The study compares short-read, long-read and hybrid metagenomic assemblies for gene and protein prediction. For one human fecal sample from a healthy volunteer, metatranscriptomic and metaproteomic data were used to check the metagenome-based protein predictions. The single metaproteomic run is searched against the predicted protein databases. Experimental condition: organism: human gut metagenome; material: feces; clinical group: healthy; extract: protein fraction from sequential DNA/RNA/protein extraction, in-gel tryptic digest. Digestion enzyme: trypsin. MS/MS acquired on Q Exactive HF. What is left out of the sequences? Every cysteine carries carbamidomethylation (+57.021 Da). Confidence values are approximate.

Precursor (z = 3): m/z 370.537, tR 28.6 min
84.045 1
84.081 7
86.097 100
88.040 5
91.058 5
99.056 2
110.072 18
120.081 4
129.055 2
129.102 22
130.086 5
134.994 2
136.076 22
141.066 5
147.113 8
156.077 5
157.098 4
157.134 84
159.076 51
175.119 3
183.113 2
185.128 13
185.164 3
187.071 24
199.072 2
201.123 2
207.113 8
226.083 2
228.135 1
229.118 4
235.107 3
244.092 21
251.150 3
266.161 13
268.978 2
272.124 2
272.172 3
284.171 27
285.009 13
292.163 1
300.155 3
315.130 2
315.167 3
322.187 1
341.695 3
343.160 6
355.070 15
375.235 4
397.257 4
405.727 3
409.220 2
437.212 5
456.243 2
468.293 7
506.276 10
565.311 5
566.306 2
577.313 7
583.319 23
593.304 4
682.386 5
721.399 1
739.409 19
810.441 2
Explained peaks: 147.113 = y_1; 284.171 = y_2; 397.257 = y_3; 468.293 = y_4; 583.319 = y_5; 292.163 = y_5²⁺; 682.386 = y_6; 341.695 = y_6²⁺; 739.409 = y_7; 810.441 = y_8; 405.727 = y_8²⁺; 185.128 = b_2; 300.155 = b_3; 129.102 = y_1-H2O; 130.086 = y_1-NH3; 266.161 = y_2-H2O; 565.311 = y_5-H2O; 721.399 = y_7-H2O; 157.134 = a_2; 157.098 = internal GV; 159.076 = internal DA-CO; 187.071 = internal DA; 201.123 = internal ID-CO; 228.135 = internal AGV; 229.118 = internal ID; 244.092 = internal DAG; 251.150 = internal IH; 272.124 = internal GVD; 322.187 = internal AIH; 343.160 = internal DAGV; 437.212 = internal DAIH; 84.081 = imm K-NH3; 86.097 = imm L/I; 88.040 = imm D; 110.072 = imm H
Match: AIDAGVDAIHK
Confidence: near certain
Modifications: none
Theoretical neutral mass: 1108.5877 Da
Share of listed intensity explained: 78%
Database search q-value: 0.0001